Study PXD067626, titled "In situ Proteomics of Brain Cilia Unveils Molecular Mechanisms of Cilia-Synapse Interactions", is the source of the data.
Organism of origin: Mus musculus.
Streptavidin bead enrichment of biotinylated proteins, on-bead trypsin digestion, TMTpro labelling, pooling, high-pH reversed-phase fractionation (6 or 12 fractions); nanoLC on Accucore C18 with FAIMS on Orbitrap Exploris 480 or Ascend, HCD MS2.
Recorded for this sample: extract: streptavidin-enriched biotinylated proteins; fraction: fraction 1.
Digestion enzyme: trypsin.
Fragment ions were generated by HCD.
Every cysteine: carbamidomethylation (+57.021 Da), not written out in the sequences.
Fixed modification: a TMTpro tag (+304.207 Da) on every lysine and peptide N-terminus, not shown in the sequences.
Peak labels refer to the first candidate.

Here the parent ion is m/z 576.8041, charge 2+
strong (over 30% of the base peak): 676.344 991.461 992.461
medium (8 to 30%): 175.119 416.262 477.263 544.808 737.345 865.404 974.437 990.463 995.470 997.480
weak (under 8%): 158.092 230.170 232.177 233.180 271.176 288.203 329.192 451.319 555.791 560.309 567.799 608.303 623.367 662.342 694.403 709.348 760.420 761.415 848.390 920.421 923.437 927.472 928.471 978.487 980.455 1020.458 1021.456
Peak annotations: 175.119 y1 | 288.203 y2 | 416.262 y3 | 676.344 y5 | 477.263 b2 | 608.303 b3 | 737.345 b4 | 865.404 b5 | 978.487 b6 | 158.092 y1-NH3 | 271.176 y2-NH3 | 709.348 a4 | 567.799 p-H2O^2
Potential peptides: {"GDMEQIR": "very high, 98%"}
Elemental formula: C41[13C]7H82N12[15N]2O16S
Cleavages seen: 5 of 6
Protein: Dedicator of cytokinesis protein 3 (Dock3, Q8CIQ7)
Protein's organism: Mus musculus
Residues the ladder does not order: G1-D2